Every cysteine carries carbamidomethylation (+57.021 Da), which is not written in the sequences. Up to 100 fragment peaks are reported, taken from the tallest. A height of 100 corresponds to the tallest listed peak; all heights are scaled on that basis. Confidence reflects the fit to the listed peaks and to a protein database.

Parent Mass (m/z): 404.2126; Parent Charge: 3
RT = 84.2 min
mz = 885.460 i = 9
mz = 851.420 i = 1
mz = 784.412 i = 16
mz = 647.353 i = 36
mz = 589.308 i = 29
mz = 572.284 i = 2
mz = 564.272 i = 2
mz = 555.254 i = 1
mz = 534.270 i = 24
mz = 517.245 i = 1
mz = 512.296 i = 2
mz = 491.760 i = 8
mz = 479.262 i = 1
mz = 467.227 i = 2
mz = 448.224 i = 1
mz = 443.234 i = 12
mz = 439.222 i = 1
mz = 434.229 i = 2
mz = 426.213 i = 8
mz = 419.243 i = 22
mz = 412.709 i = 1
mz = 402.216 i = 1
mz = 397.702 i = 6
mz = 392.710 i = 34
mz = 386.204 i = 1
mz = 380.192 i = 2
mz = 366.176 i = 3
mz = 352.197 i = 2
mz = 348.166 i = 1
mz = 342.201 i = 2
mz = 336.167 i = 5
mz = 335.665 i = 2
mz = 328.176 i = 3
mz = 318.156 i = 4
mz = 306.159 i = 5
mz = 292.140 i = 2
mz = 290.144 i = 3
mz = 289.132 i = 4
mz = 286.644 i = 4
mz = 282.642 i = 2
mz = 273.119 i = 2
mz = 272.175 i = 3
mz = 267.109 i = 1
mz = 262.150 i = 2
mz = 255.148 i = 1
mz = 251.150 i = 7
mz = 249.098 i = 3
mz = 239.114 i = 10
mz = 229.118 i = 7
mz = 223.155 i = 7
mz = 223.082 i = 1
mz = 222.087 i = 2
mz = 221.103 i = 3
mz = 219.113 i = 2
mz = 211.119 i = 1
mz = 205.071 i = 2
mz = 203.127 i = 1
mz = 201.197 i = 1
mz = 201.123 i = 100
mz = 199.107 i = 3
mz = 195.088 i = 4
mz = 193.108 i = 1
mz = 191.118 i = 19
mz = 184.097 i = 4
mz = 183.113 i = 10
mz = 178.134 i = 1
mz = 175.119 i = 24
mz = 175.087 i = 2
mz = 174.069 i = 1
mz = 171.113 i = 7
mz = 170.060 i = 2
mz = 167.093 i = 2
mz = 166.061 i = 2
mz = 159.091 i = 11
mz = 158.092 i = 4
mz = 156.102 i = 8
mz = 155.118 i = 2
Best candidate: DLPTHLDLMR
Chance of being right: 99%
Alternative assignments: none
Formula: C52H87N15O16S
Calculated mass: 1209.6176 Da
Precursor mass error: -1.3 ppm
Matched intensity: 70%
Protein: Large ribosomal subunit protein bL25 (rplY, Q5LV90)
Position in protein: 89-98
Assigned peaks:
| m/z | ion |
|---|---|
| 158.092 | y1-NH3 |
| 171.113 | int(PT-CO) |
| 175.119 | y1 |
| 199.107 | int(PT) |
| 201.123 | a2 |
| 211.119 | int(TH-CO) |
| 221.103 | int(TH-H2O) |
| 223.155 | int(HL-CO) |
| 229.118 | b2 |
| 239.114 | int(TH) |
| 251.150 | int(HL) |
| 282.642 | b5(2+) |
| 289.132 | y2-NH3 |
| 306.159 | y2 |
| 318.156 | int(PTH-H2O) |
| 328.176 | y8(3+) |
| 336.167 | int(PTH) |
| 342.201 | int(LDL) |
| 352.197 | int(THL) |
| 366.176 | int(HLD) |
| 392.710 | y6(2+) |
| 402.216 | y3-NH3 |
| 419.243 | y3 |
| 434.229 | y7-H2O(2+) |
| 443.234 | y7(2+) |
| 467.227 | int(THLD) |
| 479.262 | int(HLDL) |
| 491.760 | y8(2+) |
| 517.245 | y4-NH3 |
| 534.270 | y4 |
| 564.272 | b5 |
| 647.353 | y5 |
| 784.412 | y6 |
| 885.460 | y7 |

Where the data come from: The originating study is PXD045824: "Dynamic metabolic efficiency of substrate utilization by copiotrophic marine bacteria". The study covers Alteromonas macleodii and Ruegeria pomeroyi DSS-3. Conditions of this sample: strain: DSS-3; material: cells; medium: glucose + acetate. Cleaved with trypsin. For these measurements the instrument was Orbitrap Fusion.